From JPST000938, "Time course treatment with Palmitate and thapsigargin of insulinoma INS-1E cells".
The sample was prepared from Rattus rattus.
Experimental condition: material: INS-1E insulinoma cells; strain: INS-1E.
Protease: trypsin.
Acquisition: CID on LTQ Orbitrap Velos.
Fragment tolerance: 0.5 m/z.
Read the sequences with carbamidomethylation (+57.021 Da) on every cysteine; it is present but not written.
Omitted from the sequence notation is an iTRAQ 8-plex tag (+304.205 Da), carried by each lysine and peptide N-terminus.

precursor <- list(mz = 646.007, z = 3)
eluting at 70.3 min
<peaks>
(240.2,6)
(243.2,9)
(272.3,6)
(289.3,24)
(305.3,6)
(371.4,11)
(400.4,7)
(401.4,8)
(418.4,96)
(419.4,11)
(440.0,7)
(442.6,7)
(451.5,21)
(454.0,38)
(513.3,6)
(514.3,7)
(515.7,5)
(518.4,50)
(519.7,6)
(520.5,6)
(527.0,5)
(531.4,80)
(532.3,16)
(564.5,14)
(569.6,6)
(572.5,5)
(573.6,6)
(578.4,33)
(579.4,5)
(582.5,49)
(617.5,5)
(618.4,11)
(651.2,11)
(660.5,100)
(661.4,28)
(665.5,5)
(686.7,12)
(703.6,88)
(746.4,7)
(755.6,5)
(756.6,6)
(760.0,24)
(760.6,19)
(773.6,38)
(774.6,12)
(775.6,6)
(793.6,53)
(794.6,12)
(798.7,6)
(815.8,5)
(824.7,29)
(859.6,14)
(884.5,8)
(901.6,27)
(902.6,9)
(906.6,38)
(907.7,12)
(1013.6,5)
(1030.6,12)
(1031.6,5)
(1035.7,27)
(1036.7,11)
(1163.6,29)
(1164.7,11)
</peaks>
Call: LCSQLEQLELENR [very high]
PTMs: only the fixed ones; Chemical formula: C74[13C]7H138N23[15N]O28S; Theoretical neutral mass: 1935.0038 Da; Bond coverage: 9 of 12; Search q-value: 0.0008; From protein: GRIP1-associated protein 1 (Gripap1, Q9JHZ4); Observed mass: 1934.999 Da
Interpreted peaks: y(2) 289.3; y(4) 531.4; y(5) 660.5; y(6) 773.6; y(7) 901.6; y(7)(2+) 451.5; y(8) 1030.6; y(9)(2+) 572.5; b(2) 578.4; b(3) 665.5; b(4) 793.6; b(5) 906.6; b(5)(2+) 454.0; b(6) 1035.7; b(6)(2+) 518.4; b(7) 1163.6; b(7)(2+) 582.5; b(9)(2+) 703.6; b(11)(2+) 824.7; y(2)-NH3 272.3; y(3)-H2O 400.4; y(3)-NH3 401.4; y(4)-H2O 513.3; y(4)-NH3 514.3; y(6)-H2O 755.6; y(7)-NH3 884.5; y(8)-NH3 1013.6; b(7)-H2O(2+) 573.6; b(1) or y(3) 418.4; y(12)(2+) or b(10)(2+) 760.0; y(4) 13C 532.3; b(2) 13C 579.4; y(5) 13C 661.4; y(6) 13C 774.6; b(4) 13C 794.6; y(7) 13C 902.6; b(5) 13C 907.7; y(8) 13C 1031.6; b(6) 13C 1036.7; b(7) 13C 1164.7